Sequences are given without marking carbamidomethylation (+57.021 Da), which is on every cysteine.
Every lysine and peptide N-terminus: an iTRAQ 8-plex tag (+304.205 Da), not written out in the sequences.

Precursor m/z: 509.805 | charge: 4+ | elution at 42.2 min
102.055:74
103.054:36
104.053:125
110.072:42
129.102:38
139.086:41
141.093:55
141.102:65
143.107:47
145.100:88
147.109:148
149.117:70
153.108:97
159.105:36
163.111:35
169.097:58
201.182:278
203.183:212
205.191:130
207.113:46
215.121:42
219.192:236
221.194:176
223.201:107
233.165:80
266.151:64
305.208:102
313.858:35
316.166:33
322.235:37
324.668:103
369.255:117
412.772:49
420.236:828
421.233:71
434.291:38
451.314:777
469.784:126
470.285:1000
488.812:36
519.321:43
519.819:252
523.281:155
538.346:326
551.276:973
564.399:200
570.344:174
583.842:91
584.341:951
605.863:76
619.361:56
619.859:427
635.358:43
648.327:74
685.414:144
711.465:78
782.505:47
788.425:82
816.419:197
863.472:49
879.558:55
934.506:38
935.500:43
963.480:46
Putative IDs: {"KSDVEAIFSK": "confident"}
Modifications: only the fixed ones
Molecular formula: C71[13C]21H154N21[15N]3O26
Calculated mass: 2035.2082 Da
Intensity explained: 41%
Bonds covered: 9 of 9
Precursor neutral mass: 2035.191 Da
Fragment assignments: 102.055 = E immonium, 305.208 = tag ion, 369.255 = b1 2+, 412.772 = b2 2+, 434.291 = y1-NH3, 451.314 = y1, 470.285 = b3 2+, 519.819 = b4 2+, 538.346 = y2, 584.341 = b5 2+, 619.859 = b6 2+, 685.414 = y3
Further peaks fit a co-eluting peptide: DMPPAFIK/3 at m/z 509.63, with 551.276 = b2, 564.399 = y2, 648.327 = b3, 711.465 = y3, 782.505 = y4, 816.419 = b5, 879.558 = y5, 963.480 = b6

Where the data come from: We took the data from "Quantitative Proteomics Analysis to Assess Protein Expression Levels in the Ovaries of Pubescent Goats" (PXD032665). Sampled organism(s): Capra hircus. Sample conditions: strain: Anhui white goat; material: ovary; itraq mix: prepubertal and pubertal ovaries. Proteolysis was carried out with trypsin. Note that the instrument was Q Exactive HF.